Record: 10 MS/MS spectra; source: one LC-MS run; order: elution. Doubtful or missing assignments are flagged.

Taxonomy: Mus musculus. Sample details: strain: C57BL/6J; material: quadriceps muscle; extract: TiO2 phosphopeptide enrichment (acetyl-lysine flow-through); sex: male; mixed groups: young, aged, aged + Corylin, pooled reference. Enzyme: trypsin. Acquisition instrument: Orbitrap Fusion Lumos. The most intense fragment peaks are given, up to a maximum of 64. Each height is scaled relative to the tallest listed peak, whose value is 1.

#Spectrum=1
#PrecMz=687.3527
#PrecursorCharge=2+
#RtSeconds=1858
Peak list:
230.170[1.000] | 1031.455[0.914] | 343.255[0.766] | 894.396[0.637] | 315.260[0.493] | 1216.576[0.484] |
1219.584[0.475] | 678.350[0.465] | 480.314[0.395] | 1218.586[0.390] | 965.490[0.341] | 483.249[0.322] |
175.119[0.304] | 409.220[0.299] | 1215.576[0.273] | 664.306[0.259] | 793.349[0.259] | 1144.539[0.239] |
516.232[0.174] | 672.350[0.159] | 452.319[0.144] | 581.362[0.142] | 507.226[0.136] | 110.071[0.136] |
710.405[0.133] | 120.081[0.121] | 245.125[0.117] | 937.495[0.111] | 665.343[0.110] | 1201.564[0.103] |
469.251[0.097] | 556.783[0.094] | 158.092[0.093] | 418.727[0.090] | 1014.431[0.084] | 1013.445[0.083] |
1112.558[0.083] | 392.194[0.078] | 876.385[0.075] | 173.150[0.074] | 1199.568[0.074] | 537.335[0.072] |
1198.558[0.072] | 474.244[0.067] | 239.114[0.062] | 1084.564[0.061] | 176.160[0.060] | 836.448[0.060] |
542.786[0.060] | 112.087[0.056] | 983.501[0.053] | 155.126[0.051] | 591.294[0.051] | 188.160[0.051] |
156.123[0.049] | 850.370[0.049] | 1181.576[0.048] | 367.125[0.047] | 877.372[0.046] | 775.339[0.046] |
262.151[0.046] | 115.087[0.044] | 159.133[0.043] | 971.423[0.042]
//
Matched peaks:
230.170,cleaved tag
1031.455,y9
343.255,b1
894.396,y8
315.260,a1
678.350,precursor-H2O++
480.314,b2
965.490,b7
483.249,b7++
175.119,y1
409.220,y3
664.306,y6
793.349,y7
516.232,y9++
452.319,a2
581.362,b3
507.226,y9-H2O++
110.071,imm(H)
710.405,b4
120.081,imm(F)
245.125,y2-NH3
937.495,a7
556.783,b8++
158.092,y1-NH3
418.727,b6++
1014.431,y9-NH3
1013.445,y9-H2O
1112.558,b8
392.194,y3-NH3
876.385,y8-H2O
474.244,b7-H2O++
239.114,int(HT)
1084.564,a8
836.448,b6
112.087,imm(R-NH3)
591.294,b9-H2O++
1181.576,b9-H2O
877.372,y8-NH3
775.339,y7-H2O
262.151,y2
Match: [TMT6plex]-LHTES[Dehydrated]GEFSR
Chance of being right: 85%

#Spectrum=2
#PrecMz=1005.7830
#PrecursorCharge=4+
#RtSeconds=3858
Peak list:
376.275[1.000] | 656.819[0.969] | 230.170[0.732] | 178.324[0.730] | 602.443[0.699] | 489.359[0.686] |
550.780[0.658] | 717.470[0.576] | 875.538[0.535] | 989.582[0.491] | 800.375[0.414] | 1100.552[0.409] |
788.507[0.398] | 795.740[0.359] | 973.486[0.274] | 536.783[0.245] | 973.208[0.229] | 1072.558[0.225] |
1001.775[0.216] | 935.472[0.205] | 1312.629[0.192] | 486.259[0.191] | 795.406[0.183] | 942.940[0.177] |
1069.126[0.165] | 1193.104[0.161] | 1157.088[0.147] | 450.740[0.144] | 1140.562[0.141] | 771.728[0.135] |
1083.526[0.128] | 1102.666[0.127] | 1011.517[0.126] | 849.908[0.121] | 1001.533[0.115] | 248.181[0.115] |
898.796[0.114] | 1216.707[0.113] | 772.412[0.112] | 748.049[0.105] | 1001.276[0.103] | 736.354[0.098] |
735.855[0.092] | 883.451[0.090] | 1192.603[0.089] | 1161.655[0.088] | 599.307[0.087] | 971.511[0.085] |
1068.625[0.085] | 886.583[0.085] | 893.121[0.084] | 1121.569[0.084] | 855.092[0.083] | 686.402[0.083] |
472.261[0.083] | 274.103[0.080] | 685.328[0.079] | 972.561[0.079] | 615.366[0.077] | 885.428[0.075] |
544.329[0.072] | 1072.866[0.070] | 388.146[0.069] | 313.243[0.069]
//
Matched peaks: none made
Match: unknown

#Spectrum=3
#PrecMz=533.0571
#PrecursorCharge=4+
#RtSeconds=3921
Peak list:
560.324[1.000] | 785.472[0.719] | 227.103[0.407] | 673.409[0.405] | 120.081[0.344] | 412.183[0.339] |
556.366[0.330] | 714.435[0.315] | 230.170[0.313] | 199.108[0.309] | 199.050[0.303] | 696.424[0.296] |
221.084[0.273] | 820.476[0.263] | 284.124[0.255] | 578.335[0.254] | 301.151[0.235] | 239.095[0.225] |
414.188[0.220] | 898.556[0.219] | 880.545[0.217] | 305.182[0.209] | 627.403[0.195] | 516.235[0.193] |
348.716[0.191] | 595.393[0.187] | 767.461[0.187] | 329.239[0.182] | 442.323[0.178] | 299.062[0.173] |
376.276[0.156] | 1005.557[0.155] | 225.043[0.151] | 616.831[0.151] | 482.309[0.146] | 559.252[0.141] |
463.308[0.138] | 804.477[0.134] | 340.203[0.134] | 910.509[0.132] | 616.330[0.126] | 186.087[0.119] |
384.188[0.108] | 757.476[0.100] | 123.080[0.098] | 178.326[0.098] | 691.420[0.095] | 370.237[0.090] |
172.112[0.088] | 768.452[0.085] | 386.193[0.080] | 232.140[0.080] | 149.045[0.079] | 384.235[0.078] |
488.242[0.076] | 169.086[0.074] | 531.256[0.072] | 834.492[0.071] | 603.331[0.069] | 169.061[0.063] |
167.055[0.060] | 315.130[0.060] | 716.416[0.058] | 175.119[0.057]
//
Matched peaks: none made
Match: no peptide assigned

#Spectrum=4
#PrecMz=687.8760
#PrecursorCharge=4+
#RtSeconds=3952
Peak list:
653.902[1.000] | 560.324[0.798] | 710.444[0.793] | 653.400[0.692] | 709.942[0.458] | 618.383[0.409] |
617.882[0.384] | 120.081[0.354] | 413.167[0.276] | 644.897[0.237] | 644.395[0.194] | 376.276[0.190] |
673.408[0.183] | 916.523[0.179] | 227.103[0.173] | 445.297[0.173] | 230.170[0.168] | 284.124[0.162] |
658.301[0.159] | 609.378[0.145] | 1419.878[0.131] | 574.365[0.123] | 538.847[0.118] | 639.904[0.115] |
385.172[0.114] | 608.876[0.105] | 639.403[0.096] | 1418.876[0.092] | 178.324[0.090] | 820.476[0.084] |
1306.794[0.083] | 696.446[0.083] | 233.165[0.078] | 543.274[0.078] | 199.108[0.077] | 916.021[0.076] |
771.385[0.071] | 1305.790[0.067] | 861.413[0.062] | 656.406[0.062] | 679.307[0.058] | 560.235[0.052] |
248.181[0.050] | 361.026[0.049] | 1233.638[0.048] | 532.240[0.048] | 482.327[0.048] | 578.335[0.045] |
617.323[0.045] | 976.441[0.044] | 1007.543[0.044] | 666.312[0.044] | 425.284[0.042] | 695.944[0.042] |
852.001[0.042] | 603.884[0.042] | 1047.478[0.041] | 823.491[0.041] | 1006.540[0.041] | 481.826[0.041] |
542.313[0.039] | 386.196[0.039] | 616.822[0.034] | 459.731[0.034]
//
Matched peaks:
653.902,b8++ M+1
560.324,y3-H3PO4
653.400,b8++
709.942,b9++
618.383,b7++ M+1
617.882,b7++
120.081,imm(F)
413.167,int(PEGQ[Deamidated])
644.897,b8-H2O++ M+1
644.395,b8-H2O++
376.276,y1
673.408,y4-H3PO4
227.103,int(PE)
445.297,y2-H3PO4
230.170,cleaved tag
284.124,int(PEG)
658.301,y3
609.378,b7-H2O++ M+1
1419.878,b9 M+1
574.365,b6++
538.847,b5++
608.876,b7-H2O++
1418.876,b9
820.476,y5-H3PO4
1306.794,b8 M+1
543.274,y2
199.108,int(PE-CO)
916.021,b13++
771.385,y4
1305.790,b8
560.235,int(PEGQ[Deamidated]F)
482.327,b4++ M+1
617.323,y9-H3PO4++ M+1
1007.543,y7-H3PO4 M+1
425.284,b3++
1006.540,y7-H3PO4
481.826,b4++
386.196,y4++
616.822,y9-H3PO4++
459.731,y5++
Match: [TMT6plex]-YK[TMT6plex]VLNASAIPEGQ[Deamidated]FIDS[Phospho]K[TMT6plex]
Chance of being right: 90%

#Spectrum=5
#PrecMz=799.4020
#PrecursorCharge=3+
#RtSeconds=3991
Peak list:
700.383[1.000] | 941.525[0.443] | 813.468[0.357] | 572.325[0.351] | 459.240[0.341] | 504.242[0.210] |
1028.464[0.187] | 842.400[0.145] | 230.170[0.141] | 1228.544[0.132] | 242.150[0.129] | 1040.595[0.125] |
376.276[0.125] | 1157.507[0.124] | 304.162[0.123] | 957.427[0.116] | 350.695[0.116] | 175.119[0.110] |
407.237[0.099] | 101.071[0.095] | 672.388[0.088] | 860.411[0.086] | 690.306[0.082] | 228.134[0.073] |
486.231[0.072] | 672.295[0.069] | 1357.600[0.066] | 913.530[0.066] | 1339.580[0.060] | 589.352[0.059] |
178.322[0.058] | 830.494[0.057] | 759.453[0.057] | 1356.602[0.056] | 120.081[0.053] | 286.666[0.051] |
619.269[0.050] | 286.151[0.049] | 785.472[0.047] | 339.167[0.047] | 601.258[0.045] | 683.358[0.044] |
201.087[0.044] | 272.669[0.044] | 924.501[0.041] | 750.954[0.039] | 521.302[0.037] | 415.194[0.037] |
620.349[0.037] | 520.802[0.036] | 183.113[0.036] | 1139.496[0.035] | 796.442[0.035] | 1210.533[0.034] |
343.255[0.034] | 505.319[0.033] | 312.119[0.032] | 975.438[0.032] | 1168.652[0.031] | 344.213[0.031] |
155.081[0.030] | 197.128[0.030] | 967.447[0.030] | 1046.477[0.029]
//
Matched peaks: none made
Match: none found

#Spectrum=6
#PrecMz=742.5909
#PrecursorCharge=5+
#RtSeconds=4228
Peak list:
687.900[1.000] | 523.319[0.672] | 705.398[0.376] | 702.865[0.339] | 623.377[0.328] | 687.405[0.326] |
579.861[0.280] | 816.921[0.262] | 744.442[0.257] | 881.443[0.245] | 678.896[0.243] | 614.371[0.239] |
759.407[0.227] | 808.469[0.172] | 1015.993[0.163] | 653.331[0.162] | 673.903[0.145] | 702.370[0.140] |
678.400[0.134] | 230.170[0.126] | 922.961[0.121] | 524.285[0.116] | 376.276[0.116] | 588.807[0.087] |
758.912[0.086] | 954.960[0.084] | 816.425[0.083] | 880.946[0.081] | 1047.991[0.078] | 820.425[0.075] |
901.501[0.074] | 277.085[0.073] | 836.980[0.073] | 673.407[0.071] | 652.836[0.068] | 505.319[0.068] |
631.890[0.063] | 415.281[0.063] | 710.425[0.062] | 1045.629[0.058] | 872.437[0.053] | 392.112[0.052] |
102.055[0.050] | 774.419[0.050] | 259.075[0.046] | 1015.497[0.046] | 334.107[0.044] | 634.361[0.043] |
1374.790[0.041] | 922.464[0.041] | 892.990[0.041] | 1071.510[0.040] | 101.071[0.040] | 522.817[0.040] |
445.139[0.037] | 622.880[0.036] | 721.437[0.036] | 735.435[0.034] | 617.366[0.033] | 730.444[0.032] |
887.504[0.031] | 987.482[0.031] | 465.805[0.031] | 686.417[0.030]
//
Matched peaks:
523.319,b5++
705.398,y4
702.865,y10++ M+1
623.377,b7++
687.405,b8++
579.861,b6++
816.921,y12++ M+1
881.443,y13++ M+1
678.896,b8-NH3++
614.371,b7-H2O++
759.407,y11++ M+1
702.370,y10++
678.400,b8-H2O++
230.170,cleaved tag
524.285,y7++
376.276,y1
588.807,y8++
758.912,y11++
816.425,y12++
880.946,y13++
820.425,y5
277.085,int(EM[Oxidation])
652.836,y9++
505.319,y2
415.281,b3++
1045.629,b5
872.437,y13-NH3++
392.112,int(M[Oxidation]ED)
102.055,imm(E)
259.075,int(EM[Oxidation]-H2O)
334.107,int(GEM[Oxidation])
634.361,y3
101.071,imm(Q)
735.435,b9-NH3++
465.805,b4++
Match: [TMT6plex]-K[TMT6plex]LETDISQIQGEM[Oxidation]EDIVQEARN[Deamidated]AEEK[TMT6plex] at M+1
Chance of being right: 85%

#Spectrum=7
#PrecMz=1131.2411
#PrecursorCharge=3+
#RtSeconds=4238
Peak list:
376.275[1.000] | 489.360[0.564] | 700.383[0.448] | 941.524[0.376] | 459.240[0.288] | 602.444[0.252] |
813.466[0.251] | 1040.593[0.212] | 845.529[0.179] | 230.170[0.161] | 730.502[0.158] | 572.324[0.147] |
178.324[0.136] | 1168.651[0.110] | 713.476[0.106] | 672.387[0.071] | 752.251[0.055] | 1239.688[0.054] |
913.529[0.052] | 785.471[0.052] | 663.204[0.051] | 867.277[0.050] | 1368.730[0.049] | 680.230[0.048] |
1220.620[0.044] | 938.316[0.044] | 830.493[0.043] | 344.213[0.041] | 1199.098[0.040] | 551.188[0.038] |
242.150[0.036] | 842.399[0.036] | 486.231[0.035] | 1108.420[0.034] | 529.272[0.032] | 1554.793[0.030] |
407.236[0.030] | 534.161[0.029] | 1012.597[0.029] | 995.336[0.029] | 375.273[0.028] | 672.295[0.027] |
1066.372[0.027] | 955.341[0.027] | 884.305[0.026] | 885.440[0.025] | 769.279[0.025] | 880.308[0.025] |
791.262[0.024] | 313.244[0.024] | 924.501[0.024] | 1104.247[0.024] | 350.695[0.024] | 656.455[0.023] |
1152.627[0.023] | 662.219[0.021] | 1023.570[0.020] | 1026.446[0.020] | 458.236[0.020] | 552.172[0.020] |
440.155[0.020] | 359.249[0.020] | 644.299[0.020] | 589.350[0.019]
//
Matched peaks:
376.275,y1
489.360,y2
700.383,b4
941.524,b6
459.240,b2
602.444,y3
813.466,b5
1040.593,b7
845.529,y5
230.170,cleaved tag
730.502,y4
572.324,b3
1168.651,b8
713.476,y4-NH3
672.387,a4
1239.688,b9
913.529,a6
785.471,a5
1368.730,b10
344.213,b1
551.188,int(RC[Trioxidation]DQ)
242.150,int(LQ)
486.231,int(AEER)
1554.793,b12
1012.597,a7
924.501,b6-NH3
1152.627,y7
1023.570,b7-NH3
552.172,int(ERC[Trioxidation]D)
359.249,y1-NH3
Match: [TMT6plex]-NDLQLQVQAEADGLADAEERC[Trioxidation]DQLIK[TMT6plex]
Chance of being right: 85%

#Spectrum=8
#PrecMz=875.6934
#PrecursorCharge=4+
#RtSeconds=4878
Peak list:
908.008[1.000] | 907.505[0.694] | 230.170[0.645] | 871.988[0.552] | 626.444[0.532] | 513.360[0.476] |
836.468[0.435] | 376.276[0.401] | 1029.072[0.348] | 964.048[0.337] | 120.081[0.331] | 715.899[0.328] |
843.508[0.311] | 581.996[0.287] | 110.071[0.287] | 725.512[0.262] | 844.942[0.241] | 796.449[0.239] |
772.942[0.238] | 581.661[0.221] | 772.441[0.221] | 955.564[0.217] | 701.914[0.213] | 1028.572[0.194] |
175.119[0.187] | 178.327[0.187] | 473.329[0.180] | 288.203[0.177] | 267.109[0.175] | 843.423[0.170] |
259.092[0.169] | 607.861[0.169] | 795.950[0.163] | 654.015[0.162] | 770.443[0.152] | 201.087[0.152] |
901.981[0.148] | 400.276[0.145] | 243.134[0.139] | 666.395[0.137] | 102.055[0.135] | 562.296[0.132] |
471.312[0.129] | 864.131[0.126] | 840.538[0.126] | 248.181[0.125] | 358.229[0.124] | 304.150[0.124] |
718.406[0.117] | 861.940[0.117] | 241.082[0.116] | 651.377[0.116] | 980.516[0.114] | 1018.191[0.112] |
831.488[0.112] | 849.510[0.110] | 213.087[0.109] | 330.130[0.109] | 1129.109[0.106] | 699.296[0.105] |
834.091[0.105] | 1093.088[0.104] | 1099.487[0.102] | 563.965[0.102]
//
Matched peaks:
230.170,cleaved tag
626.444,b4
513.360,b3
110.071,imm(H)
725.512,b5
844.942,y14++
955.564,b7
701.914,y12++
175.119,y1
654.015,y17+++
770.443,y13++
400.276,b2
666.395,y11++
562.296,y6
840.538,b6
980.516,y17++
330.130,int(VDD)
Match: [TMT6plex]-VAILVDDM[Oxidation]ADTC[Methylthio]GTIC[Methylthio]HAADK[TMT6plex]LLSAGATR at M+2
Chance of being right: 90%

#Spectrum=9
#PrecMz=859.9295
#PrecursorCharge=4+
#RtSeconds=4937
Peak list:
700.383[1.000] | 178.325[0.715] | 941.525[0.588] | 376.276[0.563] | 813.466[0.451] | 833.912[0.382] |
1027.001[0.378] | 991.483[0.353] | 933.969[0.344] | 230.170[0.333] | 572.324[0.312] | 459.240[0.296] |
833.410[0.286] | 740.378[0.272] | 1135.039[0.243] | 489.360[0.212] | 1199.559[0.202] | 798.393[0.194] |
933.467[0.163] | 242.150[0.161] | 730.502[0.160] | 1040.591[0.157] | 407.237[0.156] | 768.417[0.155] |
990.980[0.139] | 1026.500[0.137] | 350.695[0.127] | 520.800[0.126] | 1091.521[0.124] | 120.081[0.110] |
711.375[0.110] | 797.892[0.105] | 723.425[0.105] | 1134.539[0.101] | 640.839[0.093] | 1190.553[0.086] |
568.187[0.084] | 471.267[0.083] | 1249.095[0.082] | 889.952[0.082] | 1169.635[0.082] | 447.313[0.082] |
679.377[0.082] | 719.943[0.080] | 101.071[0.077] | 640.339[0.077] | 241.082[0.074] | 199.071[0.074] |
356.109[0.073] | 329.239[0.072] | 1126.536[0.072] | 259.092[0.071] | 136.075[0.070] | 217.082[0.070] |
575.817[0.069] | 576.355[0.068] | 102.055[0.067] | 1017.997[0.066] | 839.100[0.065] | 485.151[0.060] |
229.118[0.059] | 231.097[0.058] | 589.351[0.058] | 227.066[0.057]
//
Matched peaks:
700.383,b4
941.525,b6
376.276,y1
813.466,b5
833.912,y12++ M+1
933.969,y14++ M+1
230.170,cleaved tag
572.324,b3
459.240,b2
833.410,y12++
740.378,y10++
1135.039,y18++ M+1
489.360,y2
798.393,y11++ M+1
933.467,y14++
242.150,int(LQ)
730.502,y4
1040.591,b7
990.980,y15++
1026.500,y16++
797.892,y11++
1134.539,y18++
640.839,y8++ M+1
1190.553,y19-NH3++
889.952,y13++
1169.635,b8
101.071,imm(Q)
640.339,y8++
241.082,int(EE-H2O)
199.071,int(Q[Deamidated]S-H2O)
259.092,int(EE)
217.082,int(Q[Deamidated]S)
575.817,y7++
102.055,imm(E)
229.118,int(DL)
231.097,int(EE-CO)
Match: [TMT6plex]-NDLQLQVQ[Deamidated]SEADSLADAEERC[Methylthio]DQLIK[TMT6plex]
Chance of being right: 85%

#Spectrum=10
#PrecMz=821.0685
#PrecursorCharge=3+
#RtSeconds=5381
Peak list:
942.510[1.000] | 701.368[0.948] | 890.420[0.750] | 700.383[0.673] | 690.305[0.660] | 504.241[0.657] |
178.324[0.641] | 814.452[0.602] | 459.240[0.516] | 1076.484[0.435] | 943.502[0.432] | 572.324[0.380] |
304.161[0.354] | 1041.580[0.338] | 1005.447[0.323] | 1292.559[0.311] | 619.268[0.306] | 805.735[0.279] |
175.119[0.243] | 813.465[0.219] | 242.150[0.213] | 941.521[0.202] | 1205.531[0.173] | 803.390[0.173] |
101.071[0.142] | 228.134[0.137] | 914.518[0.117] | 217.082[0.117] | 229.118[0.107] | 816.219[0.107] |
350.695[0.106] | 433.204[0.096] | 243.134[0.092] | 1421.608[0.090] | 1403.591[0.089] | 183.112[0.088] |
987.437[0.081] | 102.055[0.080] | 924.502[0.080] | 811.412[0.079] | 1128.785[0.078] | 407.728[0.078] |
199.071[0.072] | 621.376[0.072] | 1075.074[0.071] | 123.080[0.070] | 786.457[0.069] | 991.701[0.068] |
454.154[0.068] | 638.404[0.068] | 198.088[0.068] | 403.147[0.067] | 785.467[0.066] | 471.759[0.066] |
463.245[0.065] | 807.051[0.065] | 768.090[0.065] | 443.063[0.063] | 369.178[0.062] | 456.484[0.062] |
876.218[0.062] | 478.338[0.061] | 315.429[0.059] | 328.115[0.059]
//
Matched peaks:
942.510,b6
890.420,y8
700.383,b4
690.305,y6
504.241,y4
459.240,b2
1076.484,y10
572.324,b3
304.161,y2
1041.580,b7
1005.447,y9
1292.559,y12
619.268,y5
175.119,y1
813.465,b5
242.150,int(LQ)
1205.531,y11
803.390,y7
101.071,imm(Q)
228.134,int(VQ)
914.518,a6
217.082,int(SE)
229.118,int(DL)
433.204,y3
243.134,int(LQ[Deamidated])
1403.591,y13-NH3
987.437,y9-H2O
102.055,imm(E)
924.502,b6-H2O
199.071,int(SE-H2O)
403.147,int(SEAD)
785.467,a5
Match: [TMT6plex]-NDLQLQ[Deamidated]VQSEADSLADAEER
Chance of being right: 50%
Other candidates: [TMT6plex]-NDLQ[Deamidated]LQVQSEADSLADAEER, 45%